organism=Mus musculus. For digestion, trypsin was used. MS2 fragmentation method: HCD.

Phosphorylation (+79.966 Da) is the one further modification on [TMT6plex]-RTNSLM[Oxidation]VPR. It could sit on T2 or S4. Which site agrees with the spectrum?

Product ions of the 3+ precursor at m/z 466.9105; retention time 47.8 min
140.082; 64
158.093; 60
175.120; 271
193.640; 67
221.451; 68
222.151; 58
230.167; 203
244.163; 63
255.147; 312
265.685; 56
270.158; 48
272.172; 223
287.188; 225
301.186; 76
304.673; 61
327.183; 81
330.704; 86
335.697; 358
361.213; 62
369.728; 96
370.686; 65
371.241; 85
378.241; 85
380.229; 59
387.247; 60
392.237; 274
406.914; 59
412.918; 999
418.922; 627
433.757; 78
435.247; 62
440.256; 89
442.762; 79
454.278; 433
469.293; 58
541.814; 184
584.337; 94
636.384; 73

It is on S4, making the peptide [TMT6plex]-RTNS[Phospho]LM[Oxidation]VPR. b(2)²⁺ at 244.163 and b(3)²⁺ at 301.186 can be matched with the modification on S4, but not with it on T2.

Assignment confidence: secure, 99%
Identified fragments: 454.278 is y(4)-CH4SO | 335.697 is b(4)-H3PO4²⁺ | 255.147 is y(2)-NH3 | 392.237 is b(5)-H3PO4²⁺ | 175.120 is y(1) | 272.172 is y(2) | 584.337 is b(3)-NH3 | 371.241 is y(3) | 301.186 is b(3)²⁺ | 193.640 is b(1)²⁺ | 244.163 is b(2)²⁺ | 158.093 is y(1)-NH3